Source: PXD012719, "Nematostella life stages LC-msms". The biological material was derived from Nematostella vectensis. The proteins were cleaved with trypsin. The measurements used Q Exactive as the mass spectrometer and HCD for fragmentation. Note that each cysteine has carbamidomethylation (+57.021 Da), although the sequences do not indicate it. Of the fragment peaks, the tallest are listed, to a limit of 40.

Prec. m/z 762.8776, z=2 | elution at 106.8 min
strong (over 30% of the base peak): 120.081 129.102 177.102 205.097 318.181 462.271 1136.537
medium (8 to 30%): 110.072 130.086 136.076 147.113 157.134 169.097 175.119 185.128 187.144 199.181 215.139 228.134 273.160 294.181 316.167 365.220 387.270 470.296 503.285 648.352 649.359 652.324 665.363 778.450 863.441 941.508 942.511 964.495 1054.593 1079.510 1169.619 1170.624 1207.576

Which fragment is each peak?
* 147.11 = y1 +K
* 294.18 = y2 +F
* 365.22 = y3 +A
* 462.27 = y4 +P
* 648.35 = y5 +W
* 863.44 = y7 +SQ
* 964.50 = y8 +T
* 1079.51 = y9 +D
* 1136.54 = y10 +G
* 1207.58 = y11 +A
* 205.10 = b2 +GF
* 318.18 = b3 +L
* 129.10 = y1-H2O
* 130.09 = y1-NH3
* 652.32 = y12-NH3 2+
* 177.10 = a2
* 157.13 = LA-CO internal
* 169.10 = PA internal
* 185.13 = LA internal
* 316.17 = PAF internal
* 120.08 = imm(F)

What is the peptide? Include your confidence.
#1 GFLAGDTSQWPAFK (very strong)

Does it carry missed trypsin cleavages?
None present.

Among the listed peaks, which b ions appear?
b2 and b3.

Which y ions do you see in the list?
y1, y2, y3, y4, y5, y7, y8, y9, y10 and y11.